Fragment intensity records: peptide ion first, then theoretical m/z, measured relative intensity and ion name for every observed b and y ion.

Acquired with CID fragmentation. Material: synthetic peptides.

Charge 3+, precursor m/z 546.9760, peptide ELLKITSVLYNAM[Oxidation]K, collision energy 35
183.096 <1> y3^2
240.118 <4> y4^2
242.660 <5> b4^2
243.134 <11> b2
294.148 <21> y2
321.649 <153> y5^2
356.218 <5> b3
365.185 <61> y3
378.191 <400> y6^2
393.242 <10> b7^2
427.726 <51> y7^2
442.776 <50> b8^2
471.242 <49> y8^2
479.228 <213> y4
484.313 <17> b4
499.318 <189> b9^2
521.766 <54> y9^2
578.308 <40> y10^2
580.850 <60> b10^2
597.397 <7> b5
637.871 <14> b11^2
642.292 <999> y5
642.355 <999> y11^2
673.390 <16> b12^2
698.897 <98> y12^2
746.908 <75> b13^2
755.376 <333> y6
755.439 <333> y13^2
785.477 <26> b7
854.444 <14> y7
884.545 <148> b8
941.476 <8> y8
997.629 <43> b9
1042.524 <1> y9
1160.693 <3> b10
1274.735 <2> b11

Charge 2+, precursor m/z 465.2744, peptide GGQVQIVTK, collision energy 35
230.660 <72> y4^2
248.160 <3> y2
347.229 <10> y3
470.236 <145> b5
588.372 <999> y5
682.388 <559> b7
687.440 <799> y6
783.436 <283> b8
815.499 <25> y7
872.520 <1> y8

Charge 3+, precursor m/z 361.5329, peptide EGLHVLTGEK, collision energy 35
147.113 <5> y1
167.092 <7> y3^2
187.071 <2> b2
217.616 <145> y4^2
219.111 <1> b4^2
268.645 <3> b5^2
274.158 <15> y5^2
276.155 <7> y2
300.155 <2> b3
323.692 <16> y6^2
325.187 <8> b6^2
333.177 <164> y3
375.711 <1> b7^2
392.222 <37> y7^2
434.225 <999> y4
437.214 <4> b4
448.764 <13> y8^2
468.743 <1> b9^2
477.274 <10> y9^2
536.283 <1> b5
547.309 <9> y5
649.367 <1> b6
807.436 <1> b8

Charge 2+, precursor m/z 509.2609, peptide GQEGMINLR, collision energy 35
175.119 <487> y1
186.087 <11> b2
258.169 <30> y4^2
288.203 <999> y2
315.130 <11> b3
372.151 <24> b4
402.246 <306> y3
416.721 <364> y7^2
480.750 <35> y8^2
503.192 <17> b5
515.330 <2> y4
616.276 <186> b6
646.370 <12> y5
703.392 <20> y6
730.319 <87> b7
832.435 <253> y7
843.403 <153> b8

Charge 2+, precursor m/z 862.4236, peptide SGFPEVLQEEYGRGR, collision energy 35
292.129 <23> b3
388.242 <34> y3
389.182 <22> b4
433.709 <13> y7^2
445.263 <69> y4
497.739 <19> y8^2
518.225 <58> b5
554.281 <126> y9^2
603.815 <611> y10^2
608.326 <361> y5
617.293 <138> b6
668.336 <73> y11^2
716.863 <999> y12^2
730.377 <96> b7
737.369 <271> y6
746.857 <28> b13^2
775.368 <37> b14^2
790.397 <225> y13^2
858.436 <5> b8
866.411 <11> y7
987.478 <110> b9
994.470 <149> y8
1107.554 <200> y9
1116.521 <116> b10
1206.623 <76> y10
1279.584 <50> b11
1335.665 <28> y11
1336.606 <31> b12
1432.718 <59> y12
1492.707 <128> b13
1549.728 <96> b14

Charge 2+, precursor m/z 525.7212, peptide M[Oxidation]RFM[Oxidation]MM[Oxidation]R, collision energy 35
175.119 <494> y1
299.627 <32> b4^2
304.144 <207> b2
322.154 <51> y2
374.153 <92> y5^2
438.665 <321> b6^2
451.212 <194> b3
453.195 <999> y3
598.248 <154> b4
600.230 <78> y4
729.288 <269> b5
747.299 <471> y5
876.323 <825> b6
903.400 <115> y6

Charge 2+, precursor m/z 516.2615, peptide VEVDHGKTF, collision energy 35
166.086 <122> y1
229.118 <533> b2
267.134 <313> y2
290.640 <2> b5^2
295.158 <60> y5^2
328.187 <58> b3
352.672 <56> y6^2
383.198 <56> b7^2
395.229 <52> y3
402.206 <532> y7^2
433.722 <999> b8^2
443.214 <313> b4
452.250 <235> y4
466.727 <285> y8^2
580.273 <170> b5
589.309 <367> y5
637.294 <88> b6
704.336 <293> y6
765.389 <884> b7
803.405 <574> y7
866.437 <77> b8
932.447 <42> y8

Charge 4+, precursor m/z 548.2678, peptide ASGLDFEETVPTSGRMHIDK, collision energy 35
159.076 <6> b2
171.432 <2> y4^3
188.116 <1> y3^2
215.113 <2> y5^3
216.098 <3> b3
262.140 <5> y2
267.146 <2> y6^3
286.153 <4> y7^3
315.164 <1> y8^3
322.165 <3> y5^2
329.182 <13> b4
375.224 <13> y3
381.198 <161> y10^3
400.216 <4> y6^2
414.220 <16> y11^3
428.727 <10> y7^2
444.209 <18> b5
447.903 <10> y12^3
472.243 <13> y8^2
490.917 <22> y13^3
512.283 <32> y4
522.766 <14> y9^2
571.293 <999> y10^2
591.277 <18> b6
620.827 <21> y11^2
621.297 <55> y16^3
643.323 <31> y5
643.644 <31> b18^3
671.351 <89> y12^2
707.009 <12> y19^3
720.320 <13> b7
735.872 <56> y13^2
774.370 <6> b15^2
799.424 <2> y6
800.393 <6> y14^2
839.891 <3> b16^2
849.362 <9> b8
856.446 <1> y7
908.420 <2> b17^2
931.441 <13> y16^2
943.478 <1> y8
950.410 <58> b9
964.962 <2> b18^2
1044.526 <1> y9
1049.479 <15> b10
1146.531 <1> b11

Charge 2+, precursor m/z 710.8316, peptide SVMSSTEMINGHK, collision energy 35
284.172 <16> y2
318.148 <48> b3
341.193 <38> y3
350.184 <3> y6^2
405.180 <56> b4
414.705 <3> y7^2
455.236 <147> y4
465.229 <14> y8^2
492.212 <17> b5
508.745 <58> y9^2
552.261 <245> y10^2
568.320 <120> y5
593.260 <32> b6
617.781 <999> y11^2
637.779 <5> b12^2
667.316 <43> y12^2
699.361 <242> y6
722.303 <11> b7
828.403 <359> y7
853.343 <27> b8
929.451 <482> y8
966.427 <35> b9
1016.483 <351> y9
1080.470 <31> b10
1103.515 <454> y10
1137.491 <11> b11
1234.555 <236> y11
1274.550 <68> b12

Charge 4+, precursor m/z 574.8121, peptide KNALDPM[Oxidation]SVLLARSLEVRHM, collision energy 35
181.434 <6> y4^3
214.137 <6> b4^2
222.113 <7> y3^2
224.448 <3> y5^3
243.145 <32> b2
262.143 <4> y6^3
271.647 <20> y4^2
271.650 <20> b5^2
287.117 <7> y2
291.153 <1> y7^3
314.182 <28> b3
320.177 <29> b6^2
336.168 <13> y5^2
343.187 <10> y8^3
366.866 <15> y9^3
392.710 <19> y6^2
393.694 <59> b7^2
404.561 <22> y10^3
427.266 <60> b4
436.226 <25> y7^2
437.210 <59> b8^2
442.255 <56> y11^3
443.218 <82> y3
475.278 <43> y12^3
475.934 <38> b13^3
486.745 <73> b9^2
504.289 <77> y13^3
514.277 <76> y8^2
542.287 <434> y4
542.293 <434> b5
542.640 <434> b15^3
543.287 <279> b10^2
549.795 <228> y9^2
553.301 <106> y14^3
585.652 <706> y15^3
585.654 <706> b16^3
599.829 <28> b11^2
606.338 <489> y10^2
618.677 <29> b17^3
623.994 <41> y16^3
635.347 <43> b12^2
639.346 <51> b6
661.689 <18> y17^3
662.880 <999> y11^2
670.710 <26> b18^3
671.329 <44> y5
685.368 <45> y18^3
712.414 <193> y12^2
713.398 <61> b13^2
716.397 <139> b19^3
723.382 <178> y19^3
755.930 <411> y13^2
756.914 <98> b14^2
784.413 <28> y6
786.381 <184> b7
813.456 <20> b15^2
829.447 <34> y14^2
871.445 <32> y7
873.413 <52> b8
877.974 <81> y15^2
877.977 <81> b16^2
927.511 <13> b17^2
935.487 <50> y16^2
972.482 <33> b9
992.029 <36> y17^2
1005.562 <2> b18^2
1027.547 <2> y8
1027.548 <2> y18^2
1084.569 <1> y19^2
1085.566 <7> b10
1098.584 <1> y9

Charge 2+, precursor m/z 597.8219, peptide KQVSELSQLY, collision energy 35
182.081 <130> y1
257.161 <19> b2
295.165 <412> y2
343.198 <9> b6^2
356.229 <180> b3
386.714 <17> b7^2
423.224 <72> y3
443.261 <97> b4
450.743 <142> b8^2
507.285 <999> b9^2
510.256 <272> y4
572.304 <210> b5
623.340 <130> y5
685.388 <560> b6
752.383 <51> y6
772.420 <185> b7
839.415 <174> y7
900.479 <896> b8
938.483 <42> y8
1013.563 <428> b9
1066.542 <2> y9

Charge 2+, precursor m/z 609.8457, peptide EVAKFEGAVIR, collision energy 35
175.119 <35> y1
229.118 <34> b2
258.169 <15> y5^2
288.163 <43> b5^2
288.203 <43> y2
300.155 <24> b3
381.195 <31> b7^2
387.271 <60> y3
396.224 <10> y7^2
428.250 <63> b4
458.309 <59> y4
460.272 <277> y8^2
466.248 <10> b9^2
495.790 <550> y9^2
515.330 <340> y5
545.324 <279> y10^2
575.319 <93> b5
644.373 <485> y6
704.361 <63> b6
761.383 <44> b7
791.441 <999> y7
832.420 <14> b8
919.536 <131> y8
931.488 <29> b9
990.573 <144> y9
1044.572 <36> b10
1089.641 <2> y10

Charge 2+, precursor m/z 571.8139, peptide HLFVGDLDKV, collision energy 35
246.181 <118> y2
251.150 <627> b2
295.163 <4> y5^2
335.171 <4> b6^2
361.208 <44> y3
373.208 <3> y7^2
391.713 <5> b7^2
398.219 <144> b3
449.227 <6> b8^2
474.292 <228> y4
497.287 <165> b4
503.284 <12> y9^2
513.274 <146> b9^2
554.309 <182> b5
589.319 <21> y5
646.341 <169> y6
669.336 <346> b6
745.409 <228> y7
782.420 <250> b7
892.477 <999> y8
897.446 <591> b8
1005.562 <171> y9
1025.542 <57> b9